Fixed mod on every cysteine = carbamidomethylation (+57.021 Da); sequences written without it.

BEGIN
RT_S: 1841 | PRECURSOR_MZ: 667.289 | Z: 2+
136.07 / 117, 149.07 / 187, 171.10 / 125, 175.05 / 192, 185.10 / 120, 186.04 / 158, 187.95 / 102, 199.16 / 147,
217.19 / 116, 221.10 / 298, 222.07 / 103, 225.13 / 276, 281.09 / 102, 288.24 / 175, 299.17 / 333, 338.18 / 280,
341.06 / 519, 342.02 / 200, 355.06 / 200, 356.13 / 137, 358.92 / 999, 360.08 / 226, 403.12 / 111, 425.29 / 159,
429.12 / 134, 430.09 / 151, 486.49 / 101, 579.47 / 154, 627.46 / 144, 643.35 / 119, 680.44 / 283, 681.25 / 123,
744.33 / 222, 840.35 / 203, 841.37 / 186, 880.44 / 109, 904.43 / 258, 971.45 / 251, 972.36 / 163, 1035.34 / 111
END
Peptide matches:
- LGQMCTAM(ox)SYR | 0.99
Formula: C53H88N16O18S3; Calculated mass: 1332.5625 Da; Intensity explained: 27%; Protein match: Luciferase-like protein (MSMEI_5564, I7GFN4); Protein's organism: Mycolicibacterium smegmatis
Peaks accounted for: imm Y (136.07) | b2 (171.10) | y1 (175.05) | b3-H2O (281.09) | b3 (299.17) | y2 (338.18) | y3 (425.29) | b4 (430.09) | y5 (643.35) | y6 or b7-H2O (744.33) | y7 (904.43) | y8 (1035.34)

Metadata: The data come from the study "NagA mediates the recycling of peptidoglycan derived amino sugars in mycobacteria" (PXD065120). Organism: Mycolicibacterium smegmatis. The sample: material: whole cells; medium: Middlebrook 7H9; time: mid-exponential phase (OD600 0.8); genotype: nagA deletion mutant. Proteins were proteolysed with trypsin. Acquired on Orbitrap Fusion. The fragment scans are low resolution (about ±0.5 m/z).